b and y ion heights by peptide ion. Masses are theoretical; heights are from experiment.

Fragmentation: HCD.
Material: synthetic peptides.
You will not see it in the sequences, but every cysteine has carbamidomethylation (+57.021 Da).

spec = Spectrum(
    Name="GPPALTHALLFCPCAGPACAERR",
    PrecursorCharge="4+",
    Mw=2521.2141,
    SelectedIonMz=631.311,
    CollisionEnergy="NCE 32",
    peak_list=[(622.785,100,"y11++"),(790.054,78,"y21+++"),(776.334,36,"y13++"),(155.081,36,"b2+"),(924.937,35,"y16++"),(889.418,32,"y15++"),(702.800,27,"y12++"),(993.466,26,"y17++"),(832.876,21,"y14++"),(415.526,18,"y11+++"),(1043.990,17,"y18++"),(662.647,15,"y17+++"),(574.258,13,"y10++"),(757.703,10,"y20+++"),(175.119,9,"y1+"),(971.567,9,"b10+"),(494.243,9,"y9++"),(696.329,9,"y18+++"),(858.483,8,"b9+"),(331.220,7,"y2+"),(1118.636,6,"b11+"),(734.024,5,"y19+++"),(1100.532,5,"y19++"),(745.399,5,"b8+"),(166.114,5,"y2++"),(458.725,4,"y8++"),(252.134,4,"b3+"),(486.287,4,"b10++"),(468.869,3,"y12+++"),(429.745,3,"b9++"),(1278.666,2,"b12+"),(559.821,2,"b11++"),(1136.051,2,"y20++"),(430.214,2,"y7++"),(323.171,2,"b4+"),(537.303,2,"b6+"),(373.203,2,"b8++"),(231.115,2,"y5+++"),(436.255,1,"b5+")]
)

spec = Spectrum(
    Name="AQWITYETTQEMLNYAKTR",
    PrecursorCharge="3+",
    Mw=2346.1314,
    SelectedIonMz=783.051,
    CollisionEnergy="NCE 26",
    peak_list=[(1074.525,100,"y17++"),(924.943,85,"y15++"),(200.103,53,"b2+"),(981.485,52,"y16++"),(874.420,33,"y14++"),(386.182,27,"b3+"),(792.888,17,"y13++"),(728.367,9,"y12++"),(600.314,6,"b5+"),(1125.572,3,"y9+"),(752.405,3,"y6+"),(499.266,3,"b4+"),(175.119,2,"y1+"),(404.262,2,"y3+")]
)

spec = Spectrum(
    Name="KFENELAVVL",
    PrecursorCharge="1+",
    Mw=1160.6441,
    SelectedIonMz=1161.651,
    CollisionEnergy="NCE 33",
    peak_list=[(931.488,100,"b8+"),(832.420,99,"b7+"),(761.383,55,"b6+"),(648.299,51,"b5+"),(1030.557,36,"b9+"),(405.213,28,"b3+"),(519.256,16,"b4+"),(276.171,11,"b2+")]
)

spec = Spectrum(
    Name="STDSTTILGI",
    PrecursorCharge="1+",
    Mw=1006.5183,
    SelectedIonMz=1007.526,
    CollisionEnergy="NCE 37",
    peak_list=[(304.114,100,"b3+"),(189.087,75,"b2+"),(391.146,55,"b4+"),(302.207,13,"y3+"),(189.123,12,"y2+"),(593.241,8,"b6+"),(132.102,7,"y1+")]
)

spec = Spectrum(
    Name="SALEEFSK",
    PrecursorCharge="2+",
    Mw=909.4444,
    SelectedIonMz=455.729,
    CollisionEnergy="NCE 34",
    peak_list=[(639.298,100,"y5+"),(752.383,89,"y6+"),(159.076,84,"b2+"),(234.145,74,"y2+"),(381.213,71,"y3+"),(510.256,61,"y4+"),(147.113,25,"y1+"),(823.420,10,"y7+"),(376.695,8,"y6++"),(272.160,8,"b3+"),(401.203,1,"b4+"),(530.246,1,"b5+"),(412.213,1,"y7++")]
)

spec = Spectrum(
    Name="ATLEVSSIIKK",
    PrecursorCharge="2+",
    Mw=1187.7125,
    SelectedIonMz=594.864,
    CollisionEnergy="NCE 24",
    peak_list=[(508.821,100,"y9++"),(774.508,76,"y7+"),(903.551,75,"y8+"),(675.440,57,"y6+"),(1016.635,43,"y9+"),(559.345,32,"y10++"),(415.219,29,"b4+"),(173.092,21,"b2+"),(147.113,16,"y1+"),(275.208,12,"y2+"),(588.408,12,"y5+"),(514.287,11,"b5+"),(452.279,9,"y8++"),(388.292,7,"y3+"),(601.319,6,"b6+"),(286.176,6,"b3+"),(914.519,6,"b9+"),(801.435,4,"b8+")]
)

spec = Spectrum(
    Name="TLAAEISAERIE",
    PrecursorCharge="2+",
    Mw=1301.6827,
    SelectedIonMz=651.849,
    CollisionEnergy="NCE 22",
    peak_list=[(704.357,100,"y6+"),(215.139,85,"b2+"),(521.780,69,"b10++"),(286.176,59,"b3+"),(1088.558,51,"y10+"),(817.441,50,"y7+"),(486.256,48,"b5+"),(617.325,38,"y5+"),(599.340,36,"b6+"),(357.213,36,"b4+"),(946.484,32,"y8+"),(578.322,30,"b11++"),(1017.521,29,"y9+"),(261.145,27,"y2+"),(546.288,26,"y4+"),(417.246,21,"y3+"),(544.783,20,"y10++"),(1042.553,16,"b10+"),(686.372,13,"b7+"),(148.060,12,"y1+"),(1155.637,6,"b11+"),(757.409,4,"b8+"),(886.452,3,"b9+"),(601.325,3,"y11++"),(473.746,3,"y8++"),(509.264,3,"y9++"),(409.224,1,"y7++")]
)

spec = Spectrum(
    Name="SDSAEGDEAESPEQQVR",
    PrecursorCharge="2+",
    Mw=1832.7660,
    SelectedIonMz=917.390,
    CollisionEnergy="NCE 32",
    peak_list=[(843.432,100,"y7+"),(756.400,90,"y6+"),(1344.603,76,"y12+"),(1043.512,66,"y9+"),(972.474,64,"y8+"),(1172.554,30,"y10+"),(1473.645,22,"y13+"),(1287.581,21,"y11+"),(290.098,19,"b3+"),(530.305,19,"y4+"),(175.119,18,"y1+"),(203.066,15,"b2+"),(490.178,14,"b5+"),(361.135,11,"b4+"),(662.226,9,"b7+"),(862.306,8,"b9+"),(402.246,8,"y3+"),(274.187,7,"y2+"),(791.269,4,"b8+")]
)

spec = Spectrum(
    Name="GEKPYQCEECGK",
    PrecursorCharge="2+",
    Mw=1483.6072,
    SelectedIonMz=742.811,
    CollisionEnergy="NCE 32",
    peak_list=[(1170.455,100,"y9+"),(649.779,39,"y10++"),(585.731,16,"y9++"),(364.165,15,"y3+"),(782.281,14,"y6+"),(1073.403,12,"y8+"),(910.339,10,"y7+"),(204.134,7,"y2+"),(187.071,5,"b2+"),(622.250,4,"y5+"),(493.208,4,"y4+"),(147.113,4,"y1+"),(412.219,4,"b4+"),(1121.457,3,"b9+"),(315.166,3,"b3+")]
)

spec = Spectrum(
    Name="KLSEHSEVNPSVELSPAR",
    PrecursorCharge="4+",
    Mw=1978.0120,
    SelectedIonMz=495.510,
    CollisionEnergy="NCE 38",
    peak_list=[(512.757,100,"b9++"),(430.241,97,"y4+"),(672.367,84,"y6+"),(543.325,74,"y5+"),(343.209,54,"y3+"),(175.119,49,"y1+"),(771.436,36,"y7+"),(455.735,26,"b8++"),(910.463,23,"b8+"),(1024.506,23,"b9+"),(654.333,22,"b12++"),(406.201,22,"b7++"),(604.799,19,"b11++"),(172.108,17,"y3++"),(561.283,13,"b10++"),(811.394,13,"b7+"),(246.156,11,"y2+"),(242.186,11,"b2+"),(271.136,9,"b7+++")]
)